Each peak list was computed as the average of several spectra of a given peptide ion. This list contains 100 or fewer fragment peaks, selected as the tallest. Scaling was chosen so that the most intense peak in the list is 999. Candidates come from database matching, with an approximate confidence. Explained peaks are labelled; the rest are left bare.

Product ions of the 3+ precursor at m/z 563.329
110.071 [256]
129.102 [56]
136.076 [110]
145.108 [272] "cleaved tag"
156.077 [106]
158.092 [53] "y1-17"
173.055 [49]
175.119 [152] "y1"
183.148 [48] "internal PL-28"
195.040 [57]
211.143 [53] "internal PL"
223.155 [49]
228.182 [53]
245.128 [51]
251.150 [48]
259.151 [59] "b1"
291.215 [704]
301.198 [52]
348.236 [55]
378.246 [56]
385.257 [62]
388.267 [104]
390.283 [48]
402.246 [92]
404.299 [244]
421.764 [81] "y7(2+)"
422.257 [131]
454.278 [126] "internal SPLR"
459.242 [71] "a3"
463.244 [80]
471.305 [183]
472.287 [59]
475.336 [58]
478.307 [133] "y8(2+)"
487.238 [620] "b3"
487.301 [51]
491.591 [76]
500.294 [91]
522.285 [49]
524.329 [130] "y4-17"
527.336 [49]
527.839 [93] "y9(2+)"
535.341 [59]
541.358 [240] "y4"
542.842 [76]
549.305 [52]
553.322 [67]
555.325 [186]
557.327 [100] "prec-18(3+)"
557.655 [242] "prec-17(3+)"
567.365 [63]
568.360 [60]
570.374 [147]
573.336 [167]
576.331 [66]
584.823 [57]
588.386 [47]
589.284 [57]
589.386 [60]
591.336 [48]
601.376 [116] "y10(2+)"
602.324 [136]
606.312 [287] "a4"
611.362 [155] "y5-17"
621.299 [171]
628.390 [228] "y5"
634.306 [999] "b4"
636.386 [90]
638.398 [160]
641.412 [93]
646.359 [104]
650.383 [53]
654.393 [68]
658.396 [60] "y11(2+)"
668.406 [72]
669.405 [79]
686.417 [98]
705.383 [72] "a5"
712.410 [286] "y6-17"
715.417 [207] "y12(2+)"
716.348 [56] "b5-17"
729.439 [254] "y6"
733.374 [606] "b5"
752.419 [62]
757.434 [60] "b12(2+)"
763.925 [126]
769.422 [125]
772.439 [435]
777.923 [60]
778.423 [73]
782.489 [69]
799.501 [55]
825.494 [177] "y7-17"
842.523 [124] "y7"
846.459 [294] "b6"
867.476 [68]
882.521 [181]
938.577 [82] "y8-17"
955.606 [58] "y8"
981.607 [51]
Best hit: [iTRAQ4plex]-NNNFVIITSPLRR, probability 0.99
Elemental formula: C72[13C]3H126N23[15N]O20 | Monoisotopic mass: 1686.9651 Da | Intensity explained: 50% | Bonds covered: 10 of 12 | Order not fixed by the main ion series: P10-R12

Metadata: Taxonomy: Plasmodium falciparum. The experiment used HCD for fragmentation.